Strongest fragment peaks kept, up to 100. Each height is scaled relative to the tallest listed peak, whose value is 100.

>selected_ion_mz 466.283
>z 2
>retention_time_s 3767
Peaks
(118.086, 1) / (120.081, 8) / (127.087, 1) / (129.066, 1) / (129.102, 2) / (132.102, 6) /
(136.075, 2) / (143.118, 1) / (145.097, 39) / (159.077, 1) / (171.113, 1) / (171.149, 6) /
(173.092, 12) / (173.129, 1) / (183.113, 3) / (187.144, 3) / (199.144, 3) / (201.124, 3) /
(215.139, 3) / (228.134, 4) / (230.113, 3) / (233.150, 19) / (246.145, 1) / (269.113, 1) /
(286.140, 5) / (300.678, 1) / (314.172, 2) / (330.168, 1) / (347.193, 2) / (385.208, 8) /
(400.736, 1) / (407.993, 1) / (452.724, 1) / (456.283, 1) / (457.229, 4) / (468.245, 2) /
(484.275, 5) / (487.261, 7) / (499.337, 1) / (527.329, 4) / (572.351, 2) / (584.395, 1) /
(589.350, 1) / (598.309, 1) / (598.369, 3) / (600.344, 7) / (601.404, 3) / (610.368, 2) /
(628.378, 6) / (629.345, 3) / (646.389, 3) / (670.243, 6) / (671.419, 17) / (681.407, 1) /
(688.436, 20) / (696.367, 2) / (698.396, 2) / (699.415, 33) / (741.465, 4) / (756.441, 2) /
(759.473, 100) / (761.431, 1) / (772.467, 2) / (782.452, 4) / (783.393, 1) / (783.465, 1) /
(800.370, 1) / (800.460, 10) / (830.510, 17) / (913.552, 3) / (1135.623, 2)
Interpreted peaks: 132.10 is y1+ +L | 233.15 is y2+ +T | 601.40 is y5+ +RLV | 688.44 is y6+ +S | 759.47 is y7+ +A | 830.51 is y8+ +A | 173.09 is b2+ +TA | 487.26 is b5+ +ASR | 600.34 is b6+ +L | 300.68 is b6++ | 699.42 is b7+ +V | 800.46 is b8+ +T | 400.74 is b8++ | 215.14 is y2-H2O+ | 741.47 is y7-H2O+ | 681.41 is b7-H2O+ | 782.45 is b8-H2O+ | 145.10 is a2+ | 572.35 is a6+ | 671.42 is a7+ | 772.47 is a8+ | 159.08 is int(AS) | 173.13 is int(VT-CO) | 183.11 is int(VT-H2O) | 201.12 is int(VT) | 230.11 is int(AAS)
Proposed sequence: TAASRLVTL (confidence 0.99)
Modifications: none; Elemental formula: C40H74N12O13; Calculated mass: 930.5498 Da; Backbone bonds with an ion: 8 of 8; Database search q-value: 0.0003; Taxon: Homo sapiens; Residues the ladder does not order: none
Likely also present: VVDAVVTQV/2 at m/z 465.27, with 118.09 is y1+ | 199.14 is b2+ | 246.15 is y2+ | 314.17 is b3+ | 347.19 is y3+ | 385.21 is b4+ | 484.28 is b5+

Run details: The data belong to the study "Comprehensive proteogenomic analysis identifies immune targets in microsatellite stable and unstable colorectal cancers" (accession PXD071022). Organism of origin: Homo sapiens. Sample conditions: material: primary tumor tissue (colon); clinical group: colorectal adenocarcinoma; extract: HLA class I peptides (W6/32 immunoprecipitation). Measurement was carried out with no protease digestion. Instrument used: Orbitrap Ascend.